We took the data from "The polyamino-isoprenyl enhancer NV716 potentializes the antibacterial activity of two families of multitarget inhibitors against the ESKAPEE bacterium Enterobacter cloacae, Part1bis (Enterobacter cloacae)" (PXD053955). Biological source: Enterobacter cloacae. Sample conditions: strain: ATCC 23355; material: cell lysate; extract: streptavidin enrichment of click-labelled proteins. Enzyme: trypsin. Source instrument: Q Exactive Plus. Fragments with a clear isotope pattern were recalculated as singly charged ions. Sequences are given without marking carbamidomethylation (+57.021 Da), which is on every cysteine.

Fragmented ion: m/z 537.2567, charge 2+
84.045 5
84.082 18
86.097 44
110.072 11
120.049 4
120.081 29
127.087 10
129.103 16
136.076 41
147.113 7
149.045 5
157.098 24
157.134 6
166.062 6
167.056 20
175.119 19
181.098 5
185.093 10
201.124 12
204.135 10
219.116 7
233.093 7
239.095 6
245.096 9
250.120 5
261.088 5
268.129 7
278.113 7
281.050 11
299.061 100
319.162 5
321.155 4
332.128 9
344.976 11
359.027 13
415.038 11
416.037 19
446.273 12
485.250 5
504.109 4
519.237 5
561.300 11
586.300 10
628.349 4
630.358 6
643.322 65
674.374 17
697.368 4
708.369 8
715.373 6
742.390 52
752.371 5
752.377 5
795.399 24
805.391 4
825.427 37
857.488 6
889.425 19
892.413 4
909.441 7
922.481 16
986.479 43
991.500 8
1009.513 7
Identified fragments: y5 at 643.32, y6 at 742.39, y8 at 986.48, imm Y at 136.08, y7-CH4SO at 825.43, imm F at 120.08, a2 at 157.10, y1 at 175.12, y7 at 889.43, y8-CH4SO at 922.48, y4 at 586.30, b2 at 185.09, b3 at 332.13, b3-CH4SO at 268.13, y3 at 485.25, y2-NH3 at 321.16
Suggested sequence: SPM[Oxidation]VGTFYR
Estimated confidence: 0.99
Modified residues: oxidation on M3 | Calculated mass: 1072.5012 Da | Mass error: -2.2 ppm | Bonds covered: 7 of 8 | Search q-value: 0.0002 | Neutral mass: 1072.499 Da | Order not shown by the fragments: F7-Y8